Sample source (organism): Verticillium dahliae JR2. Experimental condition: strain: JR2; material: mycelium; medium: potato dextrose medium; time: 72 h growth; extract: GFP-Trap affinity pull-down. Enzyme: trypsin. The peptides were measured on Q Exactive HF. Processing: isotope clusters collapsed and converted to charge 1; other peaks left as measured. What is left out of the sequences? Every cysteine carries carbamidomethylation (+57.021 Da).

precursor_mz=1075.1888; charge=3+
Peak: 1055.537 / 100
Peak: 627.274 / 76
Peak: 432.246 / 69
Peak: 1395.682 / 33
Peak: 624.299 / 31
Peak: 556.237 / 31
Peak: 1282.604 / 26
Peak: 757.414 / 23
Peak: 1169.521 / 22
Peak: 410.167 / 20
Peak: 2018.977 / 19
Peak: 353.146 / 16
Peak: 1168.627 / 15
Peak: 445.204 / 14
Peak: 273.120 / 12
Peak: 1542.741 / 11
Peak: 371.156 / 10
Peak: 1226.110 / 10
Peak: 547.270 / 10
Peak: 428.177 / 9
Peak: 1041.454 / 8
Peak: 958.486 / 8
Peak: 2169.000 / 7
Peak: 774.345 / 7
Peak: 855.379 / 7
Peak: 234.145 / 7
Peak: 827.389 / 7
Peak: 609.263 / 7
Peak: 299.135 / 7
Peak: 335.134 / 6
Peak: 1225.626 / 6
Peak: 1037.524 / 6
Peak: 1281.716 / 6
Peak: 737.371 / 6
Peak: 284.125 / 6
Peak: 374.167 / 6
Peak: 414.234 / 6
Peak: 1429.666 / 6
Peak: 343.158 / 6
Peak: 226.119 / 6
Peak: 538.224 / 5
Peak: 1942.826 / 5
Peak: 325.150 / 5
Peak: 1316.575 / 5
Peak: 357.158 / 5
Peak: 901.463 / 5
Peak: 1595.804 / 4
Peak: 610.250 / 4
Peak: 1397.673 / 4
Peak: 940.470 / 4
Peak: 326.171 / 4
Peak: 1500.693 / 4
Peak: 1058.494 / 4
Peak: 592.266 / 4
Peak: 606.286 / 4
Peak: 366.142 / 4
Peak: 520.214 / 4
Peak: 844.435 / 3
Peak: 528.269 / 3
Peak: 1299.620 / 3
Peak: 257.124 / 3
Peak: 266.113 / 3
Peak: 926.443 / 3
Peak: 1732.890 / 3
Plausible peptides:
1. [-17.0265]-QATSGQAFPQMVFDHWQILPGGSPLDPTSK	firm
PTMs: cyclisation to pyroglutamate on the N-terminus | Formula: C146H215N37O44S | Monoisotopic mass: 3222.5444 Da | Precursor error: +0.0 ppm | Intensity explained: 70% | Bonds covered: 18 of 29 | Source protein: Elongation factor 2 (BJF96_g2398, A0A2J8CTE7) | Protein's organism: Verticillium dahliae
Marked peaks:
1055.537	y11
627.274	b7
432.246	y4
556.237	b6
1282.604	b24^2+
757.414	y7
410.167	b5-H2O
353.146	b4-H2O
1168.627	y12
273.120	internal SGQ
371.156	b4
547.270	y5
428.177	b5
958.486	y10
2169.000	b19
774.345	b8
234.145	y2
609.263	b7-H2O
299.135	internal PGGS
1225.626	y22^2+
1037.524	y11-H2O
1281.716	y13
284.125	b3
374.167	internal TSGQ
414.234	y4-H2O
226.119	internal PQ
538.224	b6-H2O
1942.826	b17
357.158	internal PQM
901.463	y9
610.250	b7-NH3
940.470	y10-H2O
326.171	internal PLD
844.435	y8
528.269	y11^2+
257.124	internal GQA
266.113	b3-H2O
1732.890	y16